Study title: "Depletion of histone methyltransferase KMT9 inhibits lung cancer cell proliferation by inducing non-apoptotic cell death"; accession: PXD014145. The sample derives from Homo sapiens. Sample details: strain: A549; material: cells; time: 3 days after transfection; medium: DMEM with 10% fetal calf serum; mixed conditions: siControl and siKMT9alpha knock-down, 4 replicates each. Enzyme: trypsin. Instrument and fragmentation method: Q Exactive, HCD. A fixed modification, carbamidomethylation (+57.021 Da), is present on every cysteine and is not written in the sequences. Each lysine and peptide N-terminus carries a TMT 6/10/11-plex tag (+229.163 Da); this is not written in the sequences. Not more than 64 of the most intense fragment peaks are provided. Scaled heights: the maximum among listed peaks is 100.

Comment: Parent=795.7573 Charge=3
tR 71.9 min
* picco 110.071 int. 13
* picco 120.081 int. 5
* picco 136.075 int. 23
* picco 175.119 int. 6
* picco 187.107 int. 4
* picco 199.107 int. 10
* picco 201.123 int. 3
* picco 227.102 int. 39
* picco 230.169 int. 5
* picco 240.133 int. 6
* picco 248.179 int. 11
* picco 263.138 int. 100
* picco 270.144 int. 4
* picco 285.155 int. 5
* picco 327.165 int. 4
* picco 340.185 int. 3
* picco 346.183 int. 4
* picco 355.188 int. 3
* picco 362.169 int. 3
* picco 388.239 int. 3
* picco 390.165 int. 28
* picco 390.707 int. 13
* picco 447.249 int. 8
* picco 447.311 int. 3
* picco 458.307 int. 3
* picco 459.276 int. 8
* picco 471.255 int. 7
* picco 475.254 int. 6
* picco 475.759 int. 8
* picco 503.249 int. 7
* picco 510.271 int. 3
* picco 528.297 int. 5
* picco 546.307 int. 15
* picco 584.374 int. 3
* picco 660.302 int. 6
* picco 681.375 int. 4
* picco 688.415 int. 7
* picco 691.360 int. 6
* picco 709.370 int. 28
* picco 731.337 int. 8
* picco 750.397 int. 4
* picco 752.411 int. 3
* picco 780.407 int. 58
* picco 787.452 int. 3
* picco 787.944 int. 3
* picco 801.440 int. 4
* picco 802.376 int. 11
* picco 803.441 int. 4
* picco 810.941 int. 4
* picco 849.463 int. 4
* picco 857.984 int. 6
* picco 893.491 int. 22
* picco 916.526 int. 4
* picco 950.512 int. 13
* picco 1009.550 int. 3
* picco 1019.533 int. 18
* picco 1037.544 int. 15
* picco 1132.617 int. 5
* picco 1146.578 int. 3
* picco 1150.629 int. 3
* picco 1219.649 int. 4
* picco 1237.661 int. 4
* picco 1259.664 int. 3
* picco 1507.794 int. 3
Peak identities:
y2 263.138
b2 388.239
b3 459.276
b4 546.307
b5 709.370
b6 780.407
b7 893.491
b8 950.512
b9 1037.544
b10 1150.629
b11 1237.661
b14 1507.794
b4-H2O 528.297
b5-H2O 691.360
b9-H2O 1019.533
b10-H2O 1132.617
b11-H2O 1219.649
a5 681.375
a6 752.411
a9 1009.550
int(SV) 187.107
int(PE-CO) 199.107
int(SI) 201.123
int(PE) 227.102
int(GNL) 285.155
int(LPE) 340.185
int(PEY) 390.165
int(LPEY) 503.249
immonium F 120.081
immonium Y 136.075
tag ion 230.169
First choice: SAASYALGSISVGNLPEYLPF
Match confidence: 99%
Mods: only the fixed ones; Monoisotopic mass: 2384.2467 Da; Error: +1.4 ppm; Share of listed intensity explained: 71%; Bonds covered: 12 of 20; Source protein: Cullin-associated NEDD8-dissociated protein 1 (CAND1, Q86VP6); Residues: 874-894; Organism: Homo sapiens; Cleavage: one end was not made by the enzyme; Stretches of unproven order: S1-A2, V12-N14, L15-L19, P20-F21